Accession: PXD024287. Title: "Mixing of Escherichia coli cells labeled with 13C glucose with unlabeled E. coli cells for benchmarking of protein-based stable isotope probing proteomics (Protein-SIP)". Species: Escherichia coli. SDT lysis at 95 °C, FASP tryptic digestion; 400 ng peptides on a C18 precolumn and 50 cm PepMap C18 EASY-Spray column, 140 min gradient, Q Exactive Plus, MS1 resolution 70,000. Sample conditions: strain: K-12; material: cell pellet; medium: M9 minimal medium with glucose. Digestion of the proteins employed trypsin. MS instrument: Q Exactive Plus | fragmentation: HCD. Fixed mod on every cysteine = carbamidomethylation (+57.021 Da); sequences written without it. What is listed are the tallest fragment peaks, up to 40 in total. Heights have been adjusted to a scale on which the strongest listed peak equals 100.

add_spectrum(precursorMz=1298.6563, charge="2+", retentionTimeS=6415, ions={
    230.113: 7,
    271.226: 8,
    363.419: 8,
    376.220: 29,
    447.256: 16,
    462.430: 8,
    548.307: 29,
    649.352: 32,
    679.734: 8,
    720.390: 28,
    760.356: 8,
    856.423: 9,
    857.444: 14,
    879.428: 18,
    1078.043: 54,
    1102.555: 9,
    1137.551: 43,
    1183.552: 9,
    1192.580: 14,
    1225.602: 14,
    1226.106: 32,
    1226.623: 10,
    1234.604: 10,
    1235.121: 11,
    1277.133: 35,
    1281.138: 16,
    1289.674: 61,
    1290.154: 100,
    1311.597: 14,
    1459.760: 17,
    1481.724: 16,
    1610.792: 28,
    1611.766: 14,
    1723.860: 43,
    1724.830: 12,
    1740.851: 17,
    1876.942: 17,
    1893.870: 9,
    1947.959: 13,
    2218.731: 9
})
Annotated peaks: 1290.154: prec-NH3^2 | 1078.043: y20^2 | 1723.860: y16 | 1137.551: b10 | 649.352: y6 | 1226.106: b23^2 M+1 | 376.220: y3 | 548.307: y5 | 1610.792: y15 | 720.390: y7 | 1459.760: y14 | 1876.942: b17 | 447.256: y4 | 1192.580: y22^2 | 857.444: y8 | 1225.602: b23^2 | 1947.959: b18 | 856.423: b8-NH3 | 760.356: b7 | 230.113: TQ internal
ID: VINDNFGIIEGLMTTVHATTATQK and a sodium ion in place of a proton (+21.982 Da), position not fixed by the fragments (high, 90%)
From protein: Glyceraldehyde-3-phosphate dehydrogenase A (gapA, P0A9B4) | Residues: 161-184 | Species: Escherichia coli